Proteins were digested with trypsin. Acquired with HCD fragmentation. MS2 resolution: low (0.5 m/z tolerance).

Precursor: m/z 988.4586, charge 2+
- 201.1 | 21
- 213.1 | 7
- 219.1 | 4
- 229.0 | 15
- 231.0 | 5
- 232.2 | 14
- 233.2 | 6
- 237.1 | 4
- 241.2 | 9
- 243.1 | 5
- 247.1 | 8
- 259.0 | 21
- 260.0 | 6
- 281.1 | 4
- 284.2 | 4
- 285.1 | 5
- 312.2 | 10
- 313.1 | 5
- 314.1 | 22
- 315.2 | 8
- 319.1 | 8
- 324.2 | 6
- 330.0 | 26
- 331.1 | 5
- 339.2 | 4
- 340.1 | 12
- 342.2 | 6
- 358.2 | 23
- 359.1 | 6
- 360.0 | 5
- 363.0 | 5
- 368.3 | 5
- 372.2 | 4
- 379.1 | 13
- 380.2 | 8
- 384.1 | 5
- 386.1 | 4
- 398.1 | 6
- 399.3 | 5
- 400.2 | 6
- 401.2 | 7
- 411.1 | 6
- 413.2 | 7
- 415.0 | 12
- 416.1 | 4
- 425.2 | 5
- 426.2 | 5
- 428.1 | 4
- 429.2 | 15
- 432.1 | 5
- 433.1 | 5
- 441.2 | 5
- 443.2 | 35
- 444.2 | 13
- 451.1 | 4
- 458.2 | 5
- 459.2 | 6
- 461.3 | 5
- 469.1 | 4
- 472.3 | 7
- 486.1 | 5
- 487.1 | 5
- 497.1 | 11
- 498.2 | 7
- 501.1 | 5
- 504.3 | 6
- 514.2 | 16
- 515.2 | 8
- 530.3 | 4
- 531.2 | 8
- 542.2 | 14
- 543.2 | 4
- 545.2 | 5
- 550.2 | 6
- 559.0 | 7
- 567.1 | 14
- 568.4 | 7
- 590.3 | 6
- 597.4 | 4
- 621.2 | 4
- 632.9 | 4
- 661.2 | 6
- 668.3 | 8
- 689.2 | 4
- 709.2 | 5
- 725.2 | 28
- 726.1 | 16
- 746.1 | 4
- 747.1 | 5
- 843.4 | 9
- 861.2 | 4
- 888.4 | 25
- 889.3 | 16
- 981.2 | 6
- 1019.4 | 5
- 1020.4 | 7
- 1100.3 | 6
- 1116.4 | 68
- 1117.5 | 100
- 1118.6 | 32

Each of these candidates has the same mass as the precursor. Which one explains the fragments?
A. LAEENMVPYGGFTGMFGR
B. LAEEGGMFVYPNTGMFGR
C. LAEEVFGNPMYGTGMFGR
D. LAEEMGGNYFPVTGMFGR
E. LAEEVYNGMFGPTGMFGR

C, sequence LAEEVFGNPMYGTGMFGR.

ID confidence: very high
Fragment annotation: y2 232.2, b3 314.1, y3 379.1, b4-H2O 425.2, b4 443.2, b4 13C 444.2, a5 514.2, b5 542.2, b5 13C 543.2, y5 567.1, y6 668.3, b6 689.2, y7 725.2, y7 13C 726.1, b8-NH3 843.4, y8 888.4, y8 13C 889.3, y9 1019.4, y10 1116.4